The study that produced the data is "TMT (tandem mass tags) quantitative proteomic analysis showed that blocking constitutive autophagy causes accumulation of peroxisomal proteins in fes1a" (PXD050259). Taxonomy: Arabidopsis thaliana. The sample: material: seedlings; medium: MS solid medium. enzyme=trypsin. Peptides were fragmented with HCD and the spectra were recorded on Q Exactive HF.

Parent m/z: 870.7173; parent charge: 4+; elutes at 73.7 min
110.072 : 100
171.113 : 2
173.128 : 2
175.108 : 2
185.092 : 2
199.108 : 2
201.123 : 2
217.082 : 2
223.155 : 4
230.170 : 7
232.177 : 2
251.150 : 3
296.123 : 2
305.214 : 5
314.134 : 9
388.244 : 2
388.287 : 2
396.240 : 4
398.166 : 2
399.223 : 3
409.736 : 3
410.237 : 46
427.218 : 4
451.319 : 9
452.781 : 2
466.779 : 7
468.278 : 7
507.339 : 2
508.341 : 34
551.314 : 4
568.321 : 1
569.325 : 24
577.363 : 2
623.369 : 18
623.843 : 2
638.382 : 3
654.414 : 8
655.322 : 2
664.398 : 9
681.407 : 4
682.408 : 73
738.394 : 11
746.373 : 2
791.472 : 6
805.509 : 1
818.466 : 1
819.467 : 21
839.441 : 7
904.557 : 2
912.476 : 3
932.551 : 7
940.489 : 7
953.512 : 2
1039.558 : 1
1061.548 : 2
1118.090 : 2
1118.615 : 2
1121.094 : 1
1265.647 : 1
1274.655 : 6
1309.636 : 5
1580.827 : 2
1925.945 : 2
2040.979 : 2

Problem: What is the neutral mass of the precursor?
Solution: Mass (neutral) 3478.840 Da, computed as (m/z − 1.00728) × 4.

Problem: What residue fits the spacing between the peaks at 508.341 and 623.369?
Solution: Between the peaks lies a gap of 115.028, matching asparagine (N) with deamidation, for which the residue mass is 115.027.

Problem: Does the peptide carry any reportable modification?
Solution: Yes, as follows: a TMTpro tag on the N-terminus, deamidation on N24 and a TMTpro tag on K26.

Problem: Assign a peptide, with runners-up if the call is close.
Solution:
1) [TMTpro]-YTIHLPTDISEIRPGQDVTVTTDN[Deamidated]GK[TMTpro], almost certain, 99%

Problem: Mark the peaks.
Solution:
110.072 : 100 immonium H
171.113 : 2 int(PT-CO)
173.128 : 2 int(IS-CO)
175.108 : 2 ?
185.092 : 2 ?
199.108 : 2 int(PT)
201.123 : 2 int(IS)
217.082 : 2 int(TD)
223.155 : 4 int(IH-CO)
230.170 : 7 ?
232.177 : 2 ?
251.150 : 3 int(IH)
296.123 : 2 int(PTD-H2O)
305.214 : 5 cleaved tag
314.134 : 9 int(PTD)
388.244 : 2 ?
388.287 : 2 ?
396.240 : 4 ?
398.166 : 2 int(PGQD)
399.223 : 3 ?
409.736 : 3 ?
410.237 : 46 b4++
427.218 : 4 int(LPTD)
451.319 : 9 y1
452.781 : 2 ?
466.779 : 7 b5++
468.278 : 7 b1
507.339 : 2 ?
508.341 : 34 y2
551.314 : 4 b2-H2O
568.321 : 1 ?
569.325 : 24 b2
577.363 : 2 ?
623.369 : 18 y3
623.843 : 2 ?
638.382 : 3 ?
654.414 : 8 a3
655.322 : 2 ?
664.398 : 9 b3-H2O
681.407 : 4 ?
682.408 : 73 b3
738.394 : 11 y4
746.373 : 2 ?
791.472 : 6 a4
805.509 : 1 ?
818.466 : 1 ?
819.467 : 21 b4
839.441 : 7 y5
904.557 : 2 a5
912.476 : 3 ?
932.551 : 7 b5
940.489 : 7 y6
953.512 : 2 y15++
1039.558 : 1 y7
1061.548 : 2 y17++
1118.090 : 2 y18++
1118.615 : 2 ?
1121.094 : 1 b17++
1265.647 : 1 y21-H2O++
1274.655 : 6 y21++
1309.636 : 5 ?
1580.827 : 2 ?
1925.945 : 2 ?
2040.979 : 2 ?